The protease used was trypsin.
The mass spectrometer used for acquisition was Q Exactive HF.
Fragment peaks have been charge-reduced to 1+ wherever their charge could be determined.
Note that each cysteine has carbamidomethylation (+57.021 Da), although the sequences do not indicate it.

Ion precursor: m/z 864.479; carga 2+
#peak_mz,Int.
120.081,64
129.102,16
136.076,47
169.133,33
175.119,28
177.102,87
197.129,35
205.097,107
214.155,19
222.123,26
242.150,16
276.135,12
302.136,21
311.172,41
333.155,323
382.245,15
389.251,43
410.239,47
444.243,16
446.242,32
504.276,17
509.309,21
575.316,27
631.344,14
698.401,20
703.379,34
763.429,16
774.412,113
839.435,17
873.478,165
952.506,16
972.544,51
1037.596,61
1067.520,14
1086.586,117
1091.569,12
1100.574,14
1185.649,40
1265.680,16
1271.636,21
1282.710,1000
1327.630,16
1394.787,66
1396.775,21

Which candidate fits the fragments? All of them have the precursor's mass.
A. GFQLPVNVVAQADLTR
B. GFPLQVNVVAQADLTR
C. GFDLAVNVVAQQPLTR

Answer: A
Ion types: b and y; matched: 15 for A, 11 for B and 3 for C.

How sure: 0.99
Peak labels: 120.081 imm(F); 169.133 int PV-28; 175.119 y1; 177.102 a2; 197.129 int PV; 205.097 b2; 214.155 int QL-28; 242.150 int QL; 276.135 int FQ; 311.172 int PVN; 333.155 b3; 389.251 y3; 410.239 int PVNV; 446.242 b4; 504.276 y4; 509.309 int PVNVV; 575.316 y5; 698.401 y13^2; 703.379 y6; 774.412 y7; 873.478 y8; 972.544 y9; 1086.586 y10; 1185.649 y11; 1265.680 y12-17; 1282.710 y12